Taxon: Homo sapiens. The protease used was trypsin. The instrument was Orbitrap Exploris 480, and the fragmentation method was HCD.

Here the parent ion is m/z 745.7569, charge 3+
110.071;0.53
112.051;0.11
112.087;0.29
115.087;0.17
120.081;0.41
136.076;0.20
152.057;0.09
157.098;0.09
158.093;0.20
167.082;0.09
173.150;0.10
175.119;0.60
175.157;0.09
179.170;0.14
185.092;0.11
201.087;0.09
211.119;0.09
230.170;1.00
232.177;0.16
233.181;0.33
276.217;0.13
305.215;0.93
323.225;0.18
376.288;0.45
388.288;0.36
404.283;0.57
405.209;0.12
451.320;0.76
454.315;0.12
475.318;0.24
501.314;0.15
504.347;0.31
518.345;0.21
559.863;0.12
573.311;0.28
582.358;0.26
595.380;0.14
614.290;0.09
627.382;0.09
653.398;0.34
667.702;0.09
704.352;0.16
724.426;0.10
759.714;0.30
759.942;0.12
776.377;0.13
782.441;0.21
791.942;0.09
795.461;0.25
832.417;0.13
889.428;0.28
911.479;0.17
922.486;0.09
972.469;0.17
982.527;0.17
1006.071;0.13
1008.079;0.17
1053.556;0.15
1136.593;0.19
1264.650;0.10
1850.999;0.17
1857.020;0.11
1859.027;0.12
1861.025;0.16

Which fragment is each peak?
305.22 intact tag
451.32 y1
404.28 b1
376.29 a1
653.40 y3
582.36 y2
475.32 b2
518.35 b4^2+
782.44 y4
1136.59 y8-64
911.48 y5
982.53 y6
1053.56 y7
454.32 b3^2+
724.43 p-64^3+
1264.65 y9-64
791.94 b9^2+
627.38 b6^2+

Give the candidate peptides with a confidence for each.
[TMTpro]-VAK[TMTpro]QM[Oxidation]AAEEAMK[TMTpro] (prob. 99%)

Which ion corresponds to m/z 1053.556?
m/z 1053.556 is due to y7, that is, the last 7 residues (AAEEAMK), charge 1+.

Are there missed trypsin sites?
1 altogether: after K3.

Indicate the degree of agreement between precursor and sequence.
The deviation from the calculated m/z of 745.7601 is -4.3 ppm.